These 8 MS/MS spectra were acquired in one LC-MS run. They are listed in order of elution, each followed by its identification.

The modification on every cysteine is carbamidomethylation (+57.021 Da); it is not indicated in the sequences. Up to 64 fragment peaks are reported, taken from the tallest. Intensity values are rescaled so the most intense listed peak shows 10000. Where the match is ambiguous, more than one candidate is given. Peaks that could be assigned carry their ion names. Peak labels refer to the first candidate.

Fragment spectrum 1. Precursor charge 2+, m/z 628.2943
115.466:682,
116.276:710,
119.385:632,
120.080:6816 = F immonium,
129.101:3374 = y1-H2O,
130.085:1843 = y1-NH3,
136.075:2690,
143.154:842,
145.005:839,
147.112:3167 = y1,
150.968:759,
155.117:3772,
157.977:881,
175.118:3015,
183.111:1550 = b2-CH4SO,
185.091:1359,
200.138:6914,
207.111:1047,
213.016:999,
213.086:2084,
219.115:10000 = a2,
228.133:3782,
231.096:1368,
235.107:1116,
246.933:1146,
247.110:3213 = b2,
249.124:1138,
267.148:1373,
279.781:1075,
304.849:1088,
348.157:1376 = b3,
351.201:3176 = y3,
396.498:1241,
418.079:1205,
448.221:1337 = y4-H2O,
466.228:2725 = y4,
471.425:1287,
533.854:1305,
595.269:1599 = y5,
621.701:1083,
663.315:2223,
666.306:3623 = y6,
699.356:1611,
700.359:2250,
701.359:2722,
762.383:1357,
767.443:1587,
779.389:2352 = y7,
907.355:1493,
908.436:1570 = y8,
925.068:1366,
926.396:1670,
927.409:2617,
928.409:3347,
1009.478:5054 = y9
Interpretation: M[+15.9949]VTELAEDGFK (99%)
Modified residues: oxidation on M1
Theoretical neutral mass: 1254.5802 Da
Precursor error: -4.9 ppm
Cleavages seen: 8 of 10
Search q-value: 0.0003
Residues the ladder does not order: M1-V2, G9-F10

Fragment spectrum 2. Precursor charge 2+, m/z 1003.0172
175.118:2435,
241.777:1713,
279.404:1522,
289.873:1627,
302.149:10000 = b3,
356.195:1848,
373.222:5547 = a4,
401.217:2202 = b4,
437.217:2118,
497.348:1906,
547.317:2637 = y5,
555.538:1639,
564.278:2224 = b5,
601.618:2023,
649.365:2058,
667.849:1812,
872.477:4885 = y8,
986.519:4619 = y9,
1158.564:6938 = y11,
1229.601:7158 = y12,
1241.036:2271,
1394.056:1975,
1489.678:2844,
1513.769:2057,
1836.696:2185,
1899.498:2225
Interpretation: GPFVYLVAGDNPEVNASKK (90%)
Modified residues: none
Theoretical neutral mass: 2004.0316 Da
Precursor error: -5.9 ppm
Cleavages seen: 8 of 18
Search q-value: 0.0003
Residues the ladder does not order: G1-F3, L6-V7, G9-D10, P12-V14, N15-K19

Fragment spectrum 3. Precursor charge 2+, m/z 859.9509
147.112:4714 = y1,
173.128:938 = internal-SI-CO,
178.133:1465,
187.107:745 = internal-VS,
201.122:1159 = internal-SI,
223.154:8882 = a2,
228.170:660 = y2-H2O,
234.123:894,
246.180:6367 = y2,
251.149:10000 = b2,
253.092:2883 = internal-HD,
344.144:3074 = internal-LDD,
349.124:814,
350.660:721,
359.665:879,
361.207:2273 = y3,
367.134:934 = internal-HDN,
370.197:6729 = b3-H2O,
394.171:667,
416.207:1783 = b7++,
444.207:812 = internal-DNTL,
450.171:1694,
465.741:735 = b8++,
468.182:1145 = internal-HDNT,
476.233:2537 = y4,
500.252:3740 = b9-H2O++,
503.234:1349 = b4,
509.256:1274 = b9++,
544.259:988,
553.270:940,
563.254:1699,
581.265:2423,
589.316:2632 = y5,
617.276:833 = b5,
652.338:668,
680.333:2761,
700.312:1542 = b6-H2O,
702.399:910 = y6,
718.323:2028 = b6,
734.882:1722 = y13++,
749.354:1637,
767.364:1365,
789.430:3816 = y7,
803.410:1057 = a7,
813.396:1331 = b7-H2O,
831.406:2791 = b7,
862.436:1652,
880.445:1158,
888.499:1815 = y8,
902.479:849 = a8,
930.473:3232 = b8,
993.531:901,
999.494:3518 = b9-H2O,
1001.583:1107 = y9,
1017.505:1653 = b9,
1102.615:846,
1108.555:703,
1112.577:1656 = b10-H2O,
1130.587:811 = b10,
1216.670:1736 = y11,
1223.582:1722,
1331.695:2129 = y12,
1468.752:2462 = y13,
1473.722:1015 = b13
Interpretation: HLHDNTLVSILDDVK (99%)
Modified residues: none
Theoretical neutral mass: 1717.8999 Da
Precursor error: -7.4 ppm
Cleavages seen: 13 of 14
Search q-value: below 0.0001
Residues the ladder does not order: H1-L2

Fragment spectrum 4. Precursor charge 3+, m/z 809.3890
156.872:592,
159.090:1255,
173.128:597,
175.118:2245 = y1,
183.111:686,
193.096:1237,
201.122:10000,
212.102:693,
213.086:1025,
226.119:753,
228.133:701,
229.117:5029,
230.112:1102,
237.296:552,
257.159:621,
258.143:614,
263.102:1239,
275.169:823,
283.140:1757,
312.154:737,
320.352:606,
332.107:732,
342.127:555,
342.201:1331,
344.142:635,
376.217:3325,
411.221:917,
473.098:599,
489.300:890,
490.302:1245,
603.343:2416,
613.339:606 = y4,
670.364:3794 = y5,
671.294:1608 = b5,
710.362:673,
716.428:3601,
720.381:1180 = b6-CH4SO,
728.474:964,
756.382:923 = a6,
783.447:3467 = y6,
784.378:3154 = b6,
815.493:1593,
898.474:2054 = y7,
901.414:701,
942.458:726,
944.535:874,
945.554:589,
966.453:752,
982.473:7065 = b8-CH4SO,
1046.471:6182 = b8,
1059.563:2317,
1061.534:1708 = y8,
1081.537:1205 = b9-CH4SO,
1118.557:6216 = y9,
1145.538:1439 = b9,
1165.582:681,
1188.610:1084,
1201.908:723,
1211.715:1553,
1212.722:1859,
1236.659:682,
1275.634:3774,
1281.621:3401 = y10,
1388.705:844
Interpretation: RM[+15.9949]YFGLFDVYGYDLGFYKR (99%)
Modified residues: oxidation on M2
Theoretical neutral mass: 2425.1565 Da
Precursor error: -4.7 ppm
Cleavages seen: 11 of 18
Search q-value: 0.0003
Residues the ladder does not order: R1-G5, F7-D8, F16-K18

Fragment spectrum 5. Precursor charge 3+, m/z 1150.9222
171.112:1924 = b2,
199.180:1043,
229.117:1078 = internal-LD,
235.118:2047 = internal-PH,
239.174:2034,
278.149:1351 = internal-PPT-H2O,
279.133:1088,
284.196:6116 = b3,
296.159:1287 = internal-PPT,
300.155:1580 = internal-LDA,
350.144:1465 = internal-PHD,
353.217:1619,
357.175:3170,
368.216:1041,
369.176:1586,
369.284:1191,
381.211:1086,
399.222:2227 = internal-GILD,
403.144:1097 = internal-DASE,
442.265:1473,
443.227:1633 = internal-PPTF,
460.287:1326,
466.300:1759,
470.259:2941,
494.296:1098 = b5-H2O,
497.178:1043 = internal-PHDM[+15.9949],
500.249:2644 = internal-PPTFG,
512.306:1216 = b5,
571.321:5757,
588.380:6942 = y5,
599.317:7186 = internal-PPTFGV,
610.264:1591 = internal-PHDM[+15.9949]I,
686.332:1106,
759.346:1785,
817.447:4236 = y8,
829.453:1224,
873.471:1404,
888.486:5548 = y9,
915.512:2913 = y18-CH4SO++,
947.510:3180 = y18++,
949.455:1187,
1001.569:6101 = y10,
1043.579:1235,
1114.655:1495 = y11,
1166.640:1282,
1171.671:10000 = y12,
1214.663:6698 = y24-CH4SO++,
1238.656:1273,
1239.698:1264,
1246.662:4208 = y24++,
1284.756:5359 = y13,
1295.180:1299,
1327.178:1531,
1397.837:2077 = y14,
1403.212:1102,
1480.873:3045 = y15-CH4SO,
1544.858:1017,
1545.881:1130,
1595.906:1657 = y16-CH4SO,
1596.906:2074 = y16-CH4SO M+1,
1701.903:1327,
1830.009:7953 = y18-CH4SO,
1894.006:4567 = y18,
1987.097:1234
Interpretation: IGILDASECPPTFGVPHDM[+15.9949]IIGIIAGGDTAIRK (90%)
Modified residues: oxidation on M19
Theoretical neutral mass: 3449.7687 Da
Precursor error: -6.9 ppm
Cleavages seen: 13 of 32
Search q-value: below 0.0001
Residues the ladder does not order: I1-G2, L4-D5, A6-C9, P10-V15, P16-M19, G26-D28, T29-K33

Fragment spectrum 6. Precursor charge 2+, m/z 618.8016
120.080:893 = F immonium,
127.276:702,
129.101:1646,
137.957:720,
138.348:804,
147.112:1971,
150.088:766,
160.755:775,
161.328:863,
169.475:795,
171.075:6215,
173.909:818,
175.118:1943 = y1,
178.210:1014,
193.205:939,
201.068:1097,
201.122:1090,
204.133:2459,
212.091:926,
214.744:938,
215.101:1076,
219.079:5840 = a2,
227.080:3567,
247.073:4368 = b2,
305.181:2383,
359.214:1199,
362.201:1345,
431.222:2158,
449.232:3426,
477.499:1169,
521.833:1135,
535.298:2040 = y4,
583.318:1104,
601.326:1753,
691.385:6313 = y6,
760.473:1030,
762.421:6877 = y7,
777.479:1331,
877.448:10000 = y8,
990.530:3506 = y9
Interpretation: DMIDAGVNVFR (99%)
Modified residues: none
Theoretical neutral mass: 1235.5969 Da
Precursor error: -6.6 ppm
Cleavages seen: 6 of 10
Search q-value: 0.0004
Residues the ladder does not order: D1-M2, G6-V7, N8-F10

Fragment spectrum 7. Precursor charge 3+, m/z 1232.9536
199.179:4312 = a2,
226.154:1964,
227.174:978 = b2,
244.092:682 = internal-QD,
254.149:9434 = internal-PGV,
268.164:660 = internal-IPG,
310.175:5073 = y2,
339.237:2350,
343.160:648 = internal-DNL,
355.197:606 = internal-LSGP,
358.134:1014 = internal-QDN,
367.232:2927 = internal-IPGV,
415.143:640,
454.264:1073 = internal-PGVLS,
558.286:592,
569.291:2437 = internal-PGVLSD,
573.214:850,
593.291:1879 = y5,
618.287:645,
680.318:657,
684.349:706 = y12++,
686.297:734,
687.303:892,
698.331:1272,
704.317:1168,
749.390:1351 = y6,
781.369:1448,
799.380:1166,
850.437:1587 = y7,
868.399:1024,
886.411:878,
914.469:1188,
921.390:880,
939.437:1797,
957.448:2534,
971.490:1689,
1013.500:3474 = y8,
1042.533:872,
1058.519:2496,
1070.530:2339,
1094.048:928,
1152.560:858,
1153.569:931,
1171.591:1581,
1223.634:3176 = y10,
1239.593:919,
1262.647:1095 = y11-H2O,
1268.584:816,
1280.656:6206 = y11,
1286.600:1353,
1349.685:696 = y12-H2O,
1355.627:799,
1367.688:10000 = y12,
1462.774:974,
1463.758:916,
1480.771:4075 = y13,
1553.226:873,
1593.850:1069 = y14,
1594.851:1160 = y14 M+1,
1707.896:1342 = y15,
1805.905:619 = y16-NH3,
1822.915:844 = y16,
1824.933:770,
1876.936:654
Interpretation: LIPGVLSDETSALTDSFQDNLLSGPIYTRPADYK (90%)
Modified residues: none
Theoretical neutral mass: 3695.8570 Da
Precursor error: -4.9 ppm
Cleavages seen: 13 of 33
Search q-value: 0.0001
Residues the ladder does not order: P3-Q18, P25-I26, P30-D32, Y33-K34

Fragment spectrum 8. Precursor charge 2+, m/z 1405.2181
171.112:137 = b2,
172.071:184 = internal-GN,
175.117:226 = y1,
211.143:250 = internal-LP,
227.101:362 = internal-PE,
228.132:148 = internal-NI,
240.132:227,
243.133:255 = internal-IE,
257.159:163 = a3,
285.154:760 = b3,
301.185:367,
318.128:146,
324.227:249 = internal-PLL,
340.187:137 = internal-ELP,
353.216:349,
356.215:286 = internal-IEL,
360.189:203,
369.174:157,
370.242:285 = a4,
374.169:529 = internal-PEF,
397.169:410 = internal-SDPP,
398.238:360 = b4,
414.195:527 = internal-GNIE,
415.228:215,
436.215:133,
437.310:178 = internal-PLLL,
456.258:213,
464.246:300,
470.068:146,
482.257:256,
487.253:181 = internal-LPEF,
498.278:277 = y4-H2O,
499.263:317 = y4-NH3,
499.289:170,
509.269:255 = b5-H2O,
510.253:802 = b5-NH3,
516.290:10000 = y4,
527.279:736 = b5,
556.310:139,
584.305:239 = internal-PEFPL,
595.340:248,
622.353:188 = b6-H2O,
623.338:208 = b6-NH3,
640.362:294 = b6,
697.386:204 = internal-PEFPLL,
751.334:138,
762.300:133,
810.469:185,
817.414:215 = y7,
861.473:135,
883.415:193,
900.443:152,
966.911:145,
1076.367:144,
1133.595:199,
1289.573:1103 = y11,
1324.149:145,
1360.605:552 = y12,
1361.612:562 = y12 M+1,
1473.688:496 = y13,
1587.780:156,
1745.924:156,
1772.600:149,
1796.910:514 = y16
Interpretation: IGNIELPEFPLLLAPMEDVSDPPFR (99%)
Modified residues: none
Theoretical neutral mass: 2808.4408 Da
Precursor error: -6.8 ppm
Cleavages seen: 12 of 24
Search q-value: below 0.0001
Residues the ladder does not order: I1-G2, P7-F9, P10-L12, P15-D18, V19-D21, P22-F24

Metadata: Organism of origin: Flavobacterium johnsoniae UW101. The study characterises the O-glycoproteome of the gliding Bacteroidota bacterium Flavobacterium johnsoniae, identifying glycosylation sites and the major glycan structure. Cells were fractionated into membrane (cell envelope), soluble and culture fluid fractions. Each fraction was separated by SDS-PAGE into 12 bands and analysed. Proteins were cut into peptides with trypsin. Tandem mass spectra were obtained on Orbitrap Fusion Lumos.